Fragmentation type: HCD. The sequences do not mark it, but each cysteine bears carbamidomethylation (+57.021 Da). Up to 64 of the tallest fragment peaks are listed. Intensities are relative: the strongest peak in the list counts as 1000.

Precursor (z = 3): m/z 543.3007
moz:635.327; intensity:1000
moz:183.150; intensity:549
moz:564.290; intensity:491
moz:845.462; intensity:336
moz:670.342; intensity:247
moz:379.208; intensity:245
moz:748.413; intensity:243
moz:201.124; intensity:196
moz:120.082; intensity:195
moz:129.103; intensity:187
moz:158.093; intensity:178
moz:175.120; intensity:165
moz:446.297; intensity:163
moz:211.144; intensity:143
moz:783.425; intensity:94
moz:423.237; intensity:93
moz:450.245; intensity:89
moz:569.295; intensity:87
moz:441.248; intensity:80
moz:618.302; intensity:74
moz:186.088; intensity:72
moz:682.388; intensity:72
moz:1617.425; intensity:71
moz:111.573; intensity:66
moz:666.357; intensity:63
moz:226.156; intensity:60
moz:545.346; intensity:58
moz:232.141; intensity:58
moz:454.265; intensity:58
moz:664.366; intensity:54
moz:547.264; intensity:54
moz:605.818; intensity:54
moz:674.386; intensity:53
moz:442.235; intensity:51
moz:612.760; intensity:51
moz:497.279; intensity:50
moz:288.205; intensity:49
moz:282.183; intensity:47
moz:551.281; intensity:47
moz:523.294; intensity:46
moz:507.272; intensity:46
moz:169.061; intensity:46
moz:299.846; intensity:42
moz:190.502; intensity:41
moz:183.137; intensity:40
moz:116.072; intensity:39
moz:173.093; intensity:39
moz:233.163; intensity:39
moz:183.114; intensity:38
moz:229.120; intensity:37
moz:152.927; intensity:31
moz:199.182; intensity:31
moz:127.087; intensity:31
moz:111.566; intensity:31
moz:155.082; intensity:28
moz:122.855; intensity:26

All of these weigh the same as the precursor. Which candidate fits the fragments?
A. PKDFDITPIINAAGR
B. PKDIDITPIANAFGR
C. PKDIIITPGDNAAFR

Answer: B
Tally of matched b and y ions: 3 for A, 15 for B and 3 for C.

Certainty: 98%
Ions assigned: 635.327 [y6]; 183.150 [internal-PI-CO]; 564.290 [y5]; 845.462 [y8]; 379.208 [y3]; 748.413 [y7]; 201.124 [internal-DI-CO]; 120.082 [Imm-F]; 158.093 [y1-NH3]; 175.120 [y1]; 211.144 [internal-PI]; 783.425 [b7]; 423.237 [y8 2+]; 450.245 [y4]; 569.295 [b5]; 618.302 [y6-NH3]; 186.088 [internal-AN]; 682.388 [b6]; 226.156 [b2]; 232.141 [y2]; 454.265 [b4]; 664.366 [b6-H2O]; 547.264 [y5-NH3]; 497.279 [b9 2+]; 282.183 [internal-PIA]; 551.281 [b5-H2O]; 229.120 [internal-DI]